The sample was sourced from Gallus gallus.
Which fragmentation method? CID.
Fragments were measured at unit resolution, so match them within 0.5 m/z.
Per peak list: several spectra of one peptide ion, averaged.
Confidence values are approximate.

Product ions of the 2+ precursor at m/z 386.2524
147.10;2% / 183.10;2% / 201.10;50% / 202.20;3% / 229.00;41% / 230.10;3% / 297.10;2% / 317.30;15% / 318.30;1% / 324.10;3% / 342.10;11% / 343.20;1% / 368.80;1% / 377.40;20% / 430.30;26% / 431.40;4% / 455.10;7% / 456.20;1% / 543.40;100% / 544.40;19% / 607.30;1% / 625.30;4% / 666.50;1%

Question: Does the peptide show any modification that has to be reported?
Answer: No, none to report.

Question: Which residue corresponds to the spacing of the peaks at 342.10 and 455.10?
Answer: The interval measures 113.00 and matches leucine or isoleucine (L/I), residue mass 113.08.

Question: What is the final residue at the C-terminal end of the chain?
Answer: Lysine, symbol K.

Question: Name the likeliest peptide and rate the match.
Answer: DLLLGLK
Posterior probability: 95%
Other candidates: none in contention

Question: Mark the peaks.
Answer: y1 = 147.10 | a2 = 201.10 | b2 = 229.00 | y3 = 317.30 | b3-H2O = 324.10 | b3 = 342.10 | prec-H2O²⁺ = 377.40 | y4 = 430.30 | y4+i = 431.40 | b4 = 455.10 | b4+i = 456.20 | y5 = 543.40 | y5+i = 544.40 | b6-H2O = 607.30 | b6 = 625.30

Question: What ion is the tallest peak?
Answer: m/z 543.40 = y5; the last 5 residues (LLGLK), charge 1+.